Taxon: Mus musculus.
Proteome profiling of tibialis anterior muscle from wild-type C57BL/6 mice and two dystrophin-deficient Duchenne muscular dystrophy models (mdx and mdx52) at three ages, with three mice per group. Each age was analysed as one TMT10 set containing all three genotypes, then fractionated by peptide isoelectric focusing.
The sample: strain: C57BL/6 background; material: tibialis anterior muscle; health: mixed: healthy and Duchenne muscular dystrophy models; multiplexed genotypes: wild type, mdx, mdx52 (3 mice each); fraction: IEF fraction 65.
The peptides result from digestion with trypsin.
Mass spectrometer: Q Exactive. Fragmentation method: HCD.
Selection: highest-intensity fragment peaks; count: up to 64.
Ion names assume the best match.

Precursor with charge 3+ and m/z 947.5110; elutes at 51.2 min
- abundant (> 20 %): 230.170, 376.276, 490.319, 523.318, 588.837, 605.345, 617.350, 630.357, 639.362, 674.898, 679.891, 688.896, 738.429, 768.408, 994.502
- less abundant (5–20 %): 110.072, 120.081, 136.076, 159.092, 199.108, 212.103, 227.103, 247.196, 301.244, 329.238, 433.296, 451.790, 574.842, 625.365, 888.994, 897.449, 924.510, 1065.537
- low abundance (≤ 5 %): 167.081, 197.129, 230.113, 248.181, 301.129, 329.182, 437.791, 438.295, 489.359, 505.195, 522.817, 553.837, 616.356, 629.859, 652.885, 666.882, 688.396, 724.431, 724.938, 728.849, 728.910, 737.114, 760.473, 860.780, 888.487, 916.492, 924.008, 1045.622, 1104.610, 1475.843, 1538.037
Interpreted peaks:
136.08	Y immonium
159.09	W immonium
199.11	internal PE-CO
227.10	internal PE
230.17	intact tag
301.13	internal WN
301.24	a1
329.24	b1
376.28	y1
433.30	y2
451.79	b4++
490.32	y3
505.20	internal EE(+14.02)MT
523.32	b5++
588.84	b6++
605.35	y4
630.36	b7-H2O++
639.36	b7++
679.89	b8-H2O++
688.90	b8++
738.43	b9++
768.41	y5
888.49	b11++
897.45	y6
924.01	b12++
924.51	b12++ isotope
994.50	y7
1045.62	b5
1065.54	y8
1475.84	b9
Best match: (+229.16)-VSK(+229.16)EE(+14.02)MTVVWNAPEYDGGK(+229.16) - leaning, 80%; alternatively (+229.16)-VSK(+229.16)E(+14.02)EMTVVWNAPEYDGGK(+229.16) - doubtful, 5%
Protein match: Titin (Ttn, A2ASS6); Location: 20196-20214